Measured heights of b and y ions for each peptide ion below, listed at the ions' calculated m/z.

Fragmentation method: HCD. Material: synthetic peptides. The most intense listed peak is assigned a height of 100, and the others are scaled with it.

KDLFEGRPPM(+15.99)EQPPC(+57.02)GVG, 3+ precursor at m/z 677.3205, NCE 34
(175.108 : 8) (y2+)
(232.129 : 2) (y3+)
(244.129 : 5) (b2+)
(357.213 : 4) (b3+)
(392.160 : 1) (y4+)
(423.727 : 5) (b7++)
(472.253 : 1) (b8++)
(489.213 : 3) (y5+)
(504.282 : 2) (b4+)
(520.780 : 1) (b9++)
(586.265 : 10) (y6+)
(594.298 : 13) (b10++)
(633.324 : 2) (b5+)
(658.819 : 12) (b11++)
(690.346 : 1) (b6+)
(722.848 : 100) (b12++)
(771.375 : 11) (b13++)
(819.901 : 2) (b14++)
(846.447 : 5) (b7+)
(899.916 : 4) (b15++)
(928.427 : 13) (b16++)
(1316.630 : 2) (b11+)
(1444.689 : 2) (b12+)

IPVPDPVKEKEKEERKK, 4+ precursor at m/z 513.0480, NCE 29
(147.113 : 4) (y1+)
(211.144 : 8) (b2+)
(275.208 : 1) (y2+)
(280.679 : 1) (y4++)
(310.213 : 3) (b3+)
(431.309 : 1) (y3+)
(444.593 : 2) (y10+++)
(473.769 : 1) (y7++)
(477.616 : 1) (y11+++)
(509.967 : 50) (y12+++)
(522.292 : 7) (b5+)
(537.817 : 2) (y8++)
(548.309 : 2) (y13+++)
(560.352 : 1) (y4+)
(580.660 : 100) (y14+++)
(602.338 : 4) (y9++)
(613.683 : 21) (y15+++)
(619.345 : 1) (b6+)
(635.026 : 1) (b16+++)
(646.034 : 31) (y16+++)
(666.386 : 7) (y10++)
(689.394 : 2) (y5+)
(715.920 : 2) (y11++)
(764.446 : 21) (y12++)
(821.960 : 3) (y13++)
(870.486 : 56) (y14++)
(920.020 : 1) (y15++)
(946.532 : 1) (y7+)
(1203.669 : 1) (y9+)

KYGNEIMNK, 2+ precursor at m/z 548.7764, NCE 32
(147.113 : 58) (y1+)
(261.156 : 93) (y2+)
(292.166 : 18) (b2+)
(296.640 : 2) (b5++)
(349.187 : 5) (b3+)
(353.182 : 2) (b6++)
(392.196 : 72) (y3+)
(418.702 : 1) (b7++)
(463.230 : 5) (b4+)
(484.729 : 2) (y8++)
(505.280 : 28) (y4+)
(592.273 : 30) (b5+)
(634.323 : 9) (y5+)
(705.357 : 38) (b6+)
(748.366 : 9) (y6+)
(805.387 : 97) (y7+)
(836.397 : 31) (b7+)
(950.440 : 16) (b8+)
(968.451 : 100) (y8+)

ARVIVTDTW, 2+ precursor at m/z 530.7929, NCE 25
(205.097 : 96) (y1+)
(228.146 : 2) (b2+)
(270.187 : 1) (b5++)
(306.145 : 39) (y2+)
(320.711 : 2) (b6++)
(327.214 : 2) (b3+)
(378.224 : 4) (b7++)
(421.172 : 3) (y3+)
(428.748 : 14) (b8++)
(440.298 : 18) (b4+)
(522.219 : 5) (y4+)
(539.366 : 45) (b5+)
(621.288 : 4) (y5+)
(640.414 : 19) (b6+)
(734.372 : 1) (y6+)
(755.441 : 58) (b7+)
(833.440 : 1) (y7+)
(856.489 : 100) (b8+)